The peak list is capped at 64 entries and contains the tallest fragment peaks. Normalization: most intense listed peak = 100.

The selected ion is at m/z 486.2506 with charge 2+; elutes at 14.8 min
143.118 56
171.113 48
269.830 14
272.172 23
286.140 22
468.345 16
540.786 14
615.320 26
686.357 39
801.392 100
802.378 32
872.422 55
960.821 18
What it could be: {"VADAQTNPR": "99%"}
Modifications: none | Monoisotopic mass: 970.4832 Da | Error: +3.5 ppm | Bond coverage: 5 of 8 | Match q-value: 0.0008 | Species: Ramazzottius varieornatus
Peaks accounted for: y2 272.17 | y5 615.32 | y6 686.36 | y7 801.39 | y8 872.42 | b2 171.11 | b3 286.14 | a2 143.12

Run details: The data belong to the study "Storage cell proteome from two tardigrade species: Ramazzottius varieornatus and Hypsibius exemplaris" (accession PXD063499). Species in the dataset: Ramazzottius varieornatus and Hypsibius exemplaris. Sample conditions: material: storage cells; treatment: starved 48 h. Cleaved with trypsin. MS/MS on Orbitrap Exploris 480, fragmentation by HCD.